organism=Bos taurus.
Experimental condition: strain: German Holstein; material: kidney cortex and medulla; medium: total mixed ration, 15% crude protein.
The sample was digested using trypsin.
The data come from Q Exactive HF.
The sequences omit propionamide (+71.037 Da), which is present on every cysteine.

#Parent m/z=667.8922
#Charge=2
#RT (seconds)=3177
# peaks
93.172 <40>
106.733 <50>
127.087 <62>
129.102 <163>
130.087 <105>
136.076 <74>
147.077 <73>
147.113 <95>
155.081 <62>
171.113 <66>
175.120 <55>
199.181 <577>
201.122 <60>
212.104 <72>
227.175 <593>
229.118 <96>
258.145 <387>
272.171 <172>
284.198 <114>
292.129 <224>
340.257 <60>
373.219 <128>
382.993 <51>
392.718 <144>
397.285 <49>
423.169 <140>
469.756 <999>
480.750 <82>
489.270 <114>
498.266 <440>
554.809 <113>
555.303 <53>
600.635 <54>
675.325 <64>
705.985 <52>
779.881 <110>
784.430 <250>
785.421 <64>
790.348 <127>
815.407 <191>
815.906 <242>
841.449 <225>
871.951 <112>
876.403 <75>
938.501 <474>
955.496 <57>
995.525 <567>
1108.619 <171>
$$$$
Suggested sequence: LLLGPGPSNLTPR (prob. 99%)
Modifications: none; Molecular formula: C60H103N17O17; Calculated mass: 1333.7718 Da; Intensity explained: 65%; Protein: Alanine--glyoxylate aminotransferase (AGXT, A7MBF1); Order not shown by the fragments: P7-L10
Assignments: 127.087 is int(GP-CO) | 155.081 is int(GP) | 171.113 is int(LG) | 175.120 is y1 | 199.181 is a2 | 212.104 is int(GPG) | 227.175 is b2 | 272.171 is y2 | 284.198 is int(LLG) | 340.257 is b3 | 373.219 is y3 | 392.718 is y7++ | 397.285 is b4 | 469.756 is y9++ | 498.266 is y10++ | 554.809 is y11++ | 784.430 is y7 | 841.449 is y8 | 938.501 is y9 | 995.525 is y10 | 1108.619 is y11